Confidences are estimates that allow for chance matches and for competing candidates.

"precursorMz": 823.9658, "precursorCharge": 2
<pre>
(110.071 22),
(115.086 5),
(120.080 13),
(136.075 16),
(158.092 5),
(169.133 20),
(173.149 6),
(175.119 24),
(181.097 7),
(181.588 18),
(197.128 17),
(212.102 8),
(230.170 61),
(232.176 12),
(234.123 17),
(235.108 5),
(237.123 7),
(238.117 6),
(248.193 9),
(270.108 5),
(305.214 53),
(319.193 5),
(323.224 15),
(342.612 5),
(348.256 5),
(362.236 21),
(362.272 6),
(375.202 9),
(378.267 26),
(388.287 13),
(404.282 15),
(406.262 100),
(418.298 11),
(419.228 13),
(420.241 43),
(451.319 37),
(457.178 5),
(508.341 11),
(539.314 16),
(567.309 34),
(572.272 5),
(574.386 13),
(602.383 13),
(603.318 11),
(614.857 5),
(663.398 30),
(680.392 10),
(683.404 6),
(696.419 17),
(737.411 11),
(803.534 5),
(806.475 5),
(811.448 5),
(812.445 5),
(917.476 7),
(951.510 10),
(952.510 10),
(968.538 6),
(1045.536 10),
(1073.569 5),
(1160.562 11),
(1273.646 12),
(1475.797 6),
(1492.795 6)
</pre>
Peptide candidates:
1. [TMTpro]-DFIGVDSTGK[TMTpro] | almost certain, 99%
Modified residues: a TMTpro tag on the N-terminus and a TMTpro tag on K10
Molecular formula: C61[13C]14H121N13[15N]4O23
Calculated monoisotopic mass: 1645.9172 Da
Precursor error: -0.1 ppm
Intensity explained: 29%
Bond coverage: 8 of 9
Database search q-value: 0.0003
Protein: Translation initiation factor eIF2B subunit gamma (Eif2b3, B1AUN2)
Interpreted peaks:
305.214  whole tag
420.241  b(1)
451.319  y(1)
567.309  b(2)
696.419  y(4)
539.314  a(2)
120.080  Imm-F
737.411  b(4)
508.341  y(2)
680.392  b(3)
952.510  b(6) M+1
951.510  b(6)
812.445  y(5) M+1
811.448  y(5)

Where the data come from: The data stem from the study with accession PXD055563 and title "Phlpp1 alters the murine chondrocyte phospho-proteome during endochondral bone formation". The sample is from Mus musculus. Proteins were cut into peptides with trypsin. Analysis was carried out on Orbitrap Fusion Lumos.